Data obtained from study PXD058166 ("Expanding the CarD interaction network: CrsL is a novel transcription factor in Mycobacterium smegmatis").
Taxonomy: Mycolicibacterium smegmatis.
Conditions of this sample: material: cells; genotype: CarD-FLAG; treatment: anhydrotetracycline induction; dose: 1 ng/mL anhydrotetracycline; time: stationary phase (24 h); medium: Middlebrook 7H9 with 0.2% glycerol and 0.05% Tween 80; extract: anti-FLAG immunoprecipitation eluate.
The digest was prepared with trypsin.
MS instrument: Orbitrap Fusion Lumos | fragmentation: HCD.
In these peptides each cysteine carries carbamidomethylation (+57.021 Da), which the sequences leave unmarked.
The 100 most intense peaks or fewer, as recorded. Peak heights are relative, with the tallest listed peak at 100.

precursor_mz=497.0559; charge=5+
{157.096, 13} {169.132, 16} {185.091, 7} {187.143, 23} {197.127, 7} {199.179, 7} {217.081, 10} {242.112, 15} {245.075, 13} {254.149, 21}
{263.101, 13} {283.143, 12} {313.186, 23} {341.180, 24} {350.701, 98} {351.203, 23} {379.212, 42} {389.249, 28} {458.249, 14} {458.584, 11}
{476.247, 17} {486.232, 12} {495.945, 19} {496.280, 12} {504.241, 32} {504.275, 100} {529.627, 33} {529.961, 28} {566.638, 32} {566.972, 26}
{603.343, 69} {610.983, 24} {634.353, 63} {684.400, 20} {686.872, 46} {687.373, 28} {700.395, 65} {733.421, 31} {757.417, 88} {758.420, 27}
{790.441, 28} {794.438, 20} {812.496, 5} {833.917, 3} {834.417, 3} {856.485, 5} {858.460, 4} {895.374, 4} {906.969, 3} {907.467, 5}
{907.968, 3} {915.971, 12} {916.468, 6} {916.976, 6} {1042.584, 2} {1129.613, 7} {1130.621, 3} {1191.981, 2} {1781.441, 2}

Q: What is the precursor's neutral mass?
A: By the relation M = (m/z − 1.00728) × 5, M is 2480.243 Da.

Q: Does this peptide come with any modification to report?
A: None to report.

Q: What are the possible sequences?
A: SPGVYFDETIDKSTEKTLHSVK
Estimated confidence: 99%

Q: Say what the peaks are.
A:
| m/z | ion |
|---|---|
| 684.400 | y(6) |
| 812.496 | y(7) +K |
| 1042.584 | y(9) +TE |
| 1129.613 | y(10) +S |
| 686.872 | y(12)^2 +DK |
| 458.249 | y(12)^3 |
| 529.627 | y(14)^3 +TI |
| 858.460 | y(15)^2 +E |
| 915.971 | y(16)^2 +D |
| 610.983 | y(16)^3 |
| 185.091 | b(2) +SP |
| 242.112 | b(3) +G |
| 341.180 | b(4) +V |
| 504.241 | b(5) +Y |
| 895.374 | b(8) +FDE |
| 906.969 | y(16)-H2O^2 |
| 486.232 | b(5)-H2O |
| 157.096 | a(2) |
| 313.186 | a(4) |
| 476.247 | a(5) |
| 254.149 | int(PGV) |
| 458.584 | y(12)^3+i |
| 529.961 | y(14)^3+i |
| 687.373 | y(12)^2+i |
| 907.467 | y(16)-H2O^2+i |
| 907.968 | y(16)-H2O^2+2i |
| 916.468 | y(16)^2+i |
| 916.976 | y(16)^2+2i |
| 1130.621 | y(10)+i |